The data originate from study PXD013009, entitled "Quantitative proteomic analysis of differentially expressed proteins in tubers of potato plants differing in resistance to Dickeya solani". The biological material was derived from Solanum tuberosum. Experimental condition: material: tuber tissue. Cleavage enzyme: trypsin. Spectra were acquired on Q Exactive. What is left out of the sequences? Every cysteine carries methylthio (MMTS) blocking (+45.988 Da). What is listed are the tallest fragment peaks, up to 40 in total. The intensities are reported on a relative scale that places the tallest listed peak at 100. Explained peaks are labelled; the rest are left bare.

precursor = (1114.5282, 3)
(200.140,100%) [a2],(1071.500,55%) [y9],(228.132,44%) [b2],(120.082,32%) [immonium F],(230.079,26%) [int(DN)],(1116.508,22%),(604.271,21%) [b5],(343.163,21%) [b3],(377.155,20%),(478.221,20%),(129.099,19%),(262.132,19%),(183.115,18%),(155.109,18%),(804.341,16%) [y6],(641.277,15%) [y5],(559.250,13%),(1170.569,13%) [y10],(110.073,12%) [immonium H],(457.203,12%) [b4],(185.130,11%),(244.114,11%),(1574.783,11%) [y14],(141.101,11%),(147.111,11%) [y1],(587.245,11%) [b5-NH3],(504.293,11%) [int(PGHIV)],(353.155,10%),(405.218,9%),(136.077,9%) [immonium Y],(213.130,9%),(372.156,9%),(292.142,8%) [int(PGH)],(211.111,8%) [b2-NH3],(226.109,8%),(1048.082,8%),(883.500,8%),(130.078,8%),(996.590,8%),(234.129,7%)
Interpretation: NIDNFFAENEQLAFNPGHIVPGIYYSEDK
Confidence: 90%
Mods: none; Chemical formula: C153H217N37O48; Mass error: -1.5 ppm; Bond coverage: 10 of 28; Measured neutral mass: 3340.563 Da; Stretches of unproven order: N1-I2, F6-N15, P16-I19, P21-I23, Y25-D28